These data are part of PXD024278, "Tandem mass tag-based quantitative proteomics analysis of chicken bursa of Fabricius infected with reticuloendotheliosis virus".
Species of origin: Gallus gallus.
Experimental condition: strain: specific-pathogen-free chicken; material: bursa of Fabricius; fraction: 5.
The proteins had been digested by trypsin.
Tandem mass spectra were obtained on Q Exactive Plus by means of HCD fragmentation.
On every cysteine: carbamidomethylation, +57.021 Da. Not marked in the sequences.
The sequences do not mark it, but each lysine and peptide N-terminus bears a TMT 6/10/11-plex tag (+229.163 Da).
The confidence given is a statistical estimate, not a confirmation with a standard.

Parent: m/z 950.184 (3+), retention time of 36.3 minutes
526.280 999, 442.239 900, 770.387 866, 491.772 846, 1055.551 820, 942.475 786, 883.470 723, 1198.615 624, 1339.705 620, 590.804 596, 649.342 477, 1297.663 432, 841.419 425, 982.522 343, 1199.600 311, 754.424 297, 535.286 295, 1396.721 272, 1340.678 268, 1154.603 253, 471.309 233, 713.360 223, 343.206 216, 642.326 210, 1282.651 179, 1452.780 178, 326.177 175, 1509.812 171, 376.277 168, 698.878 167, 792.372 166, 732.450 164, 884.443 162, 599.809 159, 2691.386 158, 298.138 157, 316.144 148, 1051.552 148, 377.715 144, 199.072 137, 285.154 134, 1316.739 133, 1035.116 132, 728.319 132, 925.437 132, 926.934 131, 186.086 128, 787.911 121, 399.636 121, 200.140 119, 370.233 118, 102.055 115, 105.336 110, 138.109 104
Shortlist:
* AGLGPEEVSEVVLGQVLTAGAGQNPAR 99%
Modified residues: only the fixed ones; Theoretical neutral mass: 2847.5293 Da; Cleavages seen: 17 of 26; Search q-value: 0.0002; Precursor neutral mass: 2847.530 Da
Peak labels: 770.387 y8; 1055.551 y11; 942.475 y10; 883.470 b7; 1198.615 b10; 1339.705 y14; 1297.663 b11; 841.419 y9; 982.522 b8; 754.424 b6; 1396.721 b12; 1154.603 y12; 471.309 b3; 713.360 y7; 343.206 y3; 642.326 y6; 1282.651 y13; 1452.780 y15; 326.177 y3-NH3; 1509.812 b13; 1051.552 b9-H2O; 285.154 GQV internal; 925.437 y10-NH3; 186.086 GQ internal; 102.055 immonium E